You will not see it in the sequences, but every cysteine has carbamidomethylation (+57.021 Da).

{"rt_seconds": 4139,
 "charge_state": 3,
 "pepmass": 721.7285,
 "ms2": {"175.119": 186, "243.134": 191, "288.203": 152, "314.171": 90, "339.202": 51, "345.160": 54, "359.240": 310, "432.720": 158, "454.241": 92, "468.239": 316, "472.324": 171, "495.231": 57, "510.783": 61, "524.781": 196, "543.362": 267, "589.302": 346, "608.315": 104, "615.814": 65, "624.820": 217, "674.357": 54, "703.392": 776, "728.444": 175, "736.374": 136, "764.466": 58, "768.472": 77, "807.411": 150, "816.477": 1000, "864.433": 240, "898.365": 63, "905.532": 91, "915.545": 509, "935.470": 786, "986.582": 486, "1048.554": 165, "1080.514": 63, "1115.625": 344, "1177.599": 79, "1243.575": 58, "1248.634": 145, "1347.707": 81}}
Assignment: GATGHALGAAGALEAVICALALR, probability 99%
Formula: C93H159N29O28S
Theoretical neutral mass: 2162.1630 Da
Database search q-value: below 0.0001
Protein match: 3-Oxoacyl-[acyl-carrier-protein] synthase (fabB, Q0K0M2)
Protein positions: 321-343
Protein's organism: Cupriavidus necator
Measured neutral mass: 2162.164 Da
Order not fixed by the main ion series: G1-A6, G8-A9
Annotation: 175.119: y1 +R, 288.203: y2 +L, 359.240: y3 +A, 472.324: y4 +L, 543.362: y5 +A, 703.392: y6 +C, 816.477: y7 +I, 915.545: y8 +V, 986.582: y9 +A, 1115.625: y10 +E, 495.231: b6, 608.315: b7 +L, 736.374: b9 +GA, 807.411: b10 +A, 864.433: b11 +G, 432.720: b11²⁺, 935.470: b12 +A, 468.239: b12²⁺, 1048.554: b13 +L, 524.781: b13²⁺, 1177.599: b14 +E, 589.302: b14²⁺, 1248.634: b15 +A, 624.820: b15²⁺, 1347.707: b16 +V, 674.357: b16²⁺, 615.814: b15-H2O²⁺, 243.134: int LE, 314.171: int ALE, 345.160: int ICA

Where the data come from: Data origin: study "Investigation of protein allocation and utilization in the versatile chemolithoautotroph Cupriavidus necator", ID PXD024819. The sample originates from Cupriavidus necator H16. Experimental condition: strain: H16 (DSM 428); genome: GCA_000009285.2; material: whole cells; setting: chemostat steady state; medium: minimal medium, ammonium limitation (fructose carbon source); dilution rate: 0.25 per hour. enzyme=trypsin. Instrument = Q Exactive HF; fragmentation = HCD.